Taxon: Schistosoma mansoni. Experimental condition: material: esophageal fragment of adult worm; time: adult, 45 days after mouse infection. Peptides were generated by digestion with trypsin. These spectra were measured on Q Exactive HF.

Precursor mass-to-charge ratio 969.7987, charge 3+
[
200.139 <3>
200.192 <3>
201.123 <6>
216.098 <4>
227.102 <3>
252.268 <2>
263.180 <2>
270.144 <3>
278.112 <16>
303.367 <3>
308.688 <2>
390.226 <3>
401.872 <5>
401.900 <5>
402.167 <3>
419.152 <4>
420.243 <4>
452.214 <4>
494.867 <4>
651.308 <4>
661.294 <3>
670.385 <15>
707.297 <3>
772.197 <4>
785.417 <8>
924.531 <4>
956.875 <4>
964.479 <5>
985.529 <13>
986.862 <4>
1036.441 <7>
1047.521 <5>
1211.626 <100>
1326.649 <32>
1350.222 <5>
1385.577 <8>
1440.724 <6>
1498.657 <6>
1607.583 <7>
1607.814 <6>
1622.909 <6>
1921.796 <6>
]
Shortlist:
* ISSASSEYNNTVTNIDPETVDHISSVK - fairly confident, 90%
Formula: C122H195N33O49
Bond coverage: 7 of 26
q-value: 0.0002
Species: Schistosoma mansoni
Peak identities:
201.123 b2+
216.098 int(NT)
227.102 int(PE)
270.144 b3-H2O+
278.112 int(YN)
420.243 y4+
670.385 y6+
785.417 y7+
985.529 y9+
1211.626 y11+
1326.649 y12+